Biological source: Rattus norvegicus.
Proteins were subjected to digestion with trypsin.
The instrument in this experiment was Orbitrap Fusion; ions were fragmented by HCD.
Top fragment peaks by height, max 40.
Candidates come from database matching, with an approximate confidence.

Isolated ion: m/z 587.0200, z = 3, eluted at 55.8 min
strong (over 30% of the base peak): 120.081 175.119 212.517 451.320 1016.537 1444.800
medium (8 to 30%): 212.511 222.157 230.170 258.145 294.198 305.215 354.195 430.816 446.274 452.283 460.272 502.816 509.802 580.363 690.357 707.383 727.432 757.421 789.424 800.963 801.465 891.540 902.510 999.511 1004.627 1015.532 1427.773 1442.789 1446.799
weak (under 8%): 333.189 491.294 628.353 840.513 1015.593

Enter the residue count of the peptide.
9 residues long.

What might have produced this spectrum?
[TMTpro]-MRDVILFEK[TMTpro] (confidence 99%)

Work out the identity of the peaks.
- y1, 451.320
- y2, 580.363
- y3, 727.432
- y4, 840.513
- b3, 707.383
- b3 2+, 354.195
- b5 2+, 460.272
- b3-NH3, 690.357
- b4-NH3, 789.424
- b5-NH3, 902.510
- b6-NH3, 1015.593
- imm(F), 120.081
- intact tag, 305.215

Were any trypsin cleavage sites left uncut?
Yes, 1: after R2.

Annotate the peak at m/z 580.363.
It is y2 at m/z 580.363: the last 2 residues (EK), charge 1+.

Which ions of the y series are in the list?
y1, y2, y3 and y4.

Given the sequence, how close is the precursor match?
The mass error is +1.3 ppm, as the calculated m/z is 587.0192.